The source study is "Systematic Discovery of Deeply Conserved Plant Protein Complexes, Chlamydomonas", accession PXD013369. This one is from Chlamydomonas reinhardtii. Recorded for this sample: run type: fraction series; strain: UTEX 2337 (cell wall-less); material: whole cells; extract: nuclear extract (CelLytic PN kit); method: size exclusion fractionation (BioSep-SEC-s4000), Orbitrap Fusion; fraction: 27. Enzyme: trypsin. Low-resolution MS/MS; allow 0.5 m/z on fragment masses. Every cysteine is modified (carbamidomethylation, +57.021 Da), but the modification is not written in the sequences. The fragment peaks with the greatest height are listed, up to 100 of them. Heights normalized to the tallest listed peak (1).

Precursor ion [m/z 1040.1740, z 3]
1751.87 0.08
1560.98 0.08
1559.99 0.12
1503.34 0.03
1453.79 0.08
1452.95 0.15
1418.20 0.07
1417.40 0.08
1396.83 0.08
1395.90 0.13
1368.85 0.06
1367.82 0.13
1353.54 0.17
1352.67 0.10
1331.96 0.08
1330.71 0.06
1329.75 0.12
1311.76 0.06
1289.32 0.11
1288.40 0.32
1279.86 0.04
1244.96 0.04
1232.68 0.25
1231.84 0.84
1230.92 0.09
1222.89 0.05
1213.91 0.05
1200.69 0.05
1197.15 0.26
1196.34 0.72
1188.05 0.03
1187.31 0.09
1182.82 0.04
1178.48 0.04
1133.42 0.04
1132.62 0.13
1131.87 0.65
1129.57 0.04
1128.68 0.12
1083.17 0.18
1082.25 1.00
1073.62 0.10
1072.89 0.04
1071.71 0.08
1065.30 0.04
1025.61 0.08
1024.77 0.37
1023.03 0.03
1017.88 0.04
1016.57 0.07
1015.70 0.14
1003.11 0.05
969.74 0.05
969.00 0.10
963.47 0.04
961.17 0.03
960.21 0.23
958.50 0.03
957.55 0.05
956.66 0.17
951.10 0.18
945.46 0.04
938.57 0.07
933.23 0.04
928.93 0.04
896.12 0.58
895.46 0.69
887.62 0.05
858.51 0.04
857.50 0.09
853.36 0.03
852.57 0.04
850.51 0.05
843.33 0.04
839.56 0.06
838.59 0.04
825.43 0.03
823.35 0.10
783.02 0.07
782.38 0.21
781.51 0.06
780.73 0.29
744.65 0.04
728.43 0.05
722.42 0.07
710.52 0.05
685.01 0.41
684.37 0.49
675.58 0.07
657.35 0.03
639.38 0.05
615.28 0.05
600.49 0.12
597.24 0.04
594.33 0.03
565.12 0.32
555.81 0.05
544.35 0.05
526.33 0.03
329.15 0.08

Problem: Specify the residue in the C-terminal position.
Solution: Residue: arginine (R).

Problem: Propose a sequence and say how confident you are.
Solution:
1. LTAEELAEVDEEPEPVPAAPAHTGAHQPGR, probability 99%

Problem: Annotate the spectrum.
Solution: 329.15 -> y3, 526.33 -> b5-H2O, 544.35 -> b5, 565.12 -> y11 2+ or y17 3+, 594.33 -> y5, 600.49 -> y12 2+, 639.38 -> b6-H2O, 657.35 -> b6, 684.37 -> y14 2+, 710.52 -> b7-H2O, 722.42 -> y7, 728.43 -> b7, 782.38 -> y16 2+, 823.35 -> y8, 839.56 -> b8-H2O, 857.50 -> b8, 858.51 -> b8 isotope, 895.46 -> y18 2+, 938.57 -> b9-H2O, 951.10 -> y19-H2O 2+, 956.66 -> b9, 957.55 -> b9 isotope, 960.21 -> y19 2+, 969.00 -> y28 3+, 1015.70 -> y20-H2O 2+, 1024.77 -> y20 2+, 1071.71 -> b10, 1072.89 -> b10 isotope, 1082.25 -> y21 2+, 1128.68 -> y11, 1129.57 -> y11 isotope, 1131.87 -> y22 2+, 1187.31 -> y23-H2O 2+, 1196.34 -> y23 2+, 1200.69 -> b11, 1231.84 -> y24 2+, 1288.40 -> y25 2+, 1311.76 -> b12-H2O, 1329.75 -> b12, 1330.71 -> b12 isotope, 1331.96 -> b26 2+, 1352.67 -> y26 2+, 1367.82 -> y14, 1368.85 -> y14 isotope, 1395.90 -> b27 2+, 1417.40 -> y27 2+, 1452.95 -> y28 2+, 1503.34 -> y29 2+, 1751.87 -> b16

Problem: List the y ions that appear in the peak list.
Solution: y3, y5, y7, y8, y11, y12, y14, y16, y18, y19, y20, y21, y22, y23, y24, y25, y26, y27, y28 and y29.

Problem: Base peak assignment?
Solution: m/z: 1082.25 | Ion: y21 2+ | Description: the last 21 residues (DEEPEPVPAAPAHTGAHQPGR), charge 2+

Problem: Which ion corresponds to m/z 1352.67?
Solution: The peak at m/z 1352.67 is the ion y26 2+, which here means the last 26 residues (ELAEVDEEPEPVPAAPAHTGAHQPGR), charge 2+.